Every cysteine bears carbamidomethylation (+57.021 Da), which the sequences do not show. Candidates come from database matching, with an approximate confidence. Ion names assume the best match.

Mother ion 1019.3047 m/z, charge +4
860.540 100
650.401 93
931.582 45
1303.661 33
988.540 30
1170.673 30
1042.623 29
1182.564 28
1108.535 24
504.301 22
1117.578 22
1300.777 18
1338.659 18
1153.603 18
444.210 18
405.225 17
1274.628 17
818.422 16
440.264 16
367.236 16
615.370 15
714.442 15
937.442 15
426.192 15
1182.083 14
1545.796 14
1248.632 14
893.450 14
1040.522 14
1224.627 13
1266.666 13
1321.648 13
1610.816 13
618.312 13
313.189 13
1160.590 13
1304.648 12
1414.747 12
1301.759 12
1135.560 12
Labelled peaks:
313.189 → internal LAQ
405.225 → internal PLGH
426.192 → b4-H2O
440.264 → y4
444.210 → b4
650.401 → y6
860.540 → y8
931.582 → y9
937.442 → b17^2+
1042.623 → y10-NH3
1108.535 → b20^2+
1170.673 → y11-NH3
1182.083 → b21^2+
1300.777 → y12
1321.648 → b12
Putative peptide: DLNTFSATDLKDLSSHQVNEFLAQVLQQAPLPLGHVK
Match probability: 0.90
Next best: none in contention
Elemental formula: C182H289N49O57
Calculated mass: 4073.1222 Da
Intensity explained: 52%
Bonds covered: 10 of 36
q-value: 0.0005
From protein: Leukotriene A(4) hydrolase (LTA4H, H0VMU9)
Residues: 483-519
Measured neutral mass: 4073.190 Da
Stretches of unproven order: D1-T4, F5-D12, L13-Q17, V18-E20, L22-V25, L26-Q28, P30-L31, P32-L33, G34-K37

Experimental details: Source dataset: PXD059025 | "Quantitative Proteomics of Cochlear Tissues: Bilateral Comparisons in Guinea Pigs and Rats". Organisms in this study: Rattus norvegicus and Cavia porcellus. Sample conditions: run type: fraction series; material: cochlea (whole tissue); health: healthy; extract: SDS-PAGE in-gel trypsin digest; fraction: gel slice 4. Enzyme: trypsin. MS/MS on Q Exactive, fragmentation by HCD.